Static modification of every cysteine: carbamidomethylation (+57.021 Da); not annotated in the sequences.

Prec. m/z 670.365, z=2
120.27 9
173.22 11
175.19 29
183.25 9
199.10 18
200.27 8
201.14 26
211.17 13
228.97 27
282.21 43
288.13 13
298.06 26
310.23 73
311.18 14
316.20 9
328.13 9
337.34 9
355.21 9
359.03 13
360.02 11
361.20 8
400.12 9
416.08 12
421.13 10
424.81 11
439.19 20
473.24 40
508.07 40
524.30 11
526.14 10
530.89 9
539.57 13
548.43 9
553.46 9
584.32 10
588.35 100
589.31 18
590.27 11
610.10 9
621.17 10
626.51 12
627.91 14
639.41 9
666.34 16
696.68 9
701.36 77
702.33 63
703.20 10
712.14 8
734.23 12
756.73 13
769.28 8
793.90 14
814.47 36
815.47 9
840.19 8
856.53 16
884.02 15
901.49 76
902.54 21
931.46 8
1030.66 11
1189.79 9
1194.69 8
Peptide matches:
1) (pyro)-QVVESLIDNALR [very high]
PTMs: cyclisation to pyroglutamate on the N-terminus; Elemental formula: C58H98N16O20; Matched intensity: 49%; Cleavages seen: 9 of 11; Precursor neutral mass: 1338.715 Da; Order not shown by the fragments: Q1-V2, N9-A10
Identified fragments: y1+ (175.19) | b2+ (211.17) | a3+ (282.21) | y2+ (288.13) | b3+ (310.23) | b4-H2O+ (421.13) | b4+ (439.19) | y4+ (473.24) | b5+ (526.14) | y5+ (588.35) | y5+ 13C (589.31) | b6+ (639.41) | y6+ (701.36) | y7+ (814.47) | y7+ 13C (815.47) | y8+ (901.49) | y8+ 13C (902.54) | y9+ (1030.66)

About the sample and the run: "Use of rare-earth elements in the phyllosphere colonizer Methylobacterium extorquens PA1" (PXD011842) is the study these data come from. Species of origin: Methylorubrum extorquens PA1. Recorded for this sample: strain: PA1; material: bacterial cells. The enzyme used for digestion was trypsin. Fragmentation was carried out by HCD, with Orbitrap Fusion as the instrument. MS2 resolution: low (0.5 m/z tolerance).